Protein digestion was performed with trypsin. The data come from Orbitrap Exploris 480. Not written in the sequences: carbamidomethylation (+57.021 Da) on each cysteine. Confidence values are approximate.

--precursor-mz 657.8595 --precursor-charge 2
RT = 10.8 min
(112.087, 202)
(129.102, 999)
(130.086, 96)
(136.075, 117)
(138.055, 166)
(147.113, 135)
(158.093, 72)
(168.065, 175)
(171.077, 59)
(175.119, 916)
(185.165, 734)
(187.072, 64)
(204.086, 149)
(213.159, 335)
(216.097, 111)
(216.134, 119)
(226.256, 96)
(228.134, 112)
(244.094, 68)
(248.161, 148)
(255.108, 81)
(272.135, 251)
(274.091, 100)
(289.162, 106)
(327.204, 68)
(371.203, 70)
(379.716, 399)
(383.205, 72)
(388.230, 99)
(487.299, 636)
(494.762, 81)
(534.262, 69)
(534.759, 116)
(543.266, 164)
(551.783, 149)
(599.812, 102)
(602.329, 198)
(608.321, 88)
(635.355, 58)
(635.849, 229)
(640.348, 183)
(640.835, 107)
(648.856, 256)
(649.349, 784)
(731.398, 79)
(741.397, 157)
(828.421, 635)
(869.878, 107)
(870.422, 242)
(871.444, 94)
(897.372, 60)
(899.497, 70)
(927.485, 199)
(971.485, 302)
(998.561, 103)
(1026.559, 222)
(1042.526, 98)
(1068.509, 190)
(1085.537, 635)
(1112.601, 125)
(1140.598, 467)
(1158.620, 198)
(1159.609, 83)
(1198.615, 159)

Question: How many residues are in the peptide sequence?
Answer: Its length is 11 residues.

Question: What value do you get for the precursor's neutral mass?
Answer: 1313.704 Da. Working: subtract the proton mass 1.00728 from the m/z, then multiply by 2.

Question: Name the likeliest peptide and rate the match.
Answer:
#1 VLNTERDVVNR [0.99]

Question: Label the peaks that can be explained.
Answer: 175.119 = y1+ +R; 289.162 = y2+ +N; 388.230 = y3+ +V; 487.299 = y4+ +V; 602.329 = y5+ +D; 379.716 = y6++ +R; 494.762 = y8++ +TE; 551.783 = y9++ +N; 608.321 = y10++ +L; 213.159 = b2+ +VL; 327.204 = b3+ +N; 828.421 = b7+; 927.485 = b8+ +V; 1026.559 = b9+ +V; 1140.598 = b10+ +N; 158.093 = y1-NH3+; 272.135 = y2-NH3+; 371.203 = y3-NH3+; 741.397 = y6-NH3+; 971.485 = y8-NH3+; 1085.537 = y9-NH3+; 543.266 = y9-NH3++; 1198.615 = y10-NH3+; 599.812 = y10-NH3++; 185.165 = a2+; 899.497 = a8+; 998.561 = a9+; 1112.601 = a10+; 648.856 = precursor-H2O++; 649.349 = precursor-NH3++; 216.097 = internal NT; 228.134 = internal LN; 112.087 = immonium R-NH3

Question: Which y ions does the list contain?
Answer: y1, y2, y3, y4, y5, y6, y8, y9 and y10.

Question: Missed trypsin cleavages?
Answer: Yes: after R6 (1 in all).

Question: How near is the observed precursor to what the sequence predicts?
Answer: The error is -0.5 ppm relative to the theoretical m/z of 657.8599.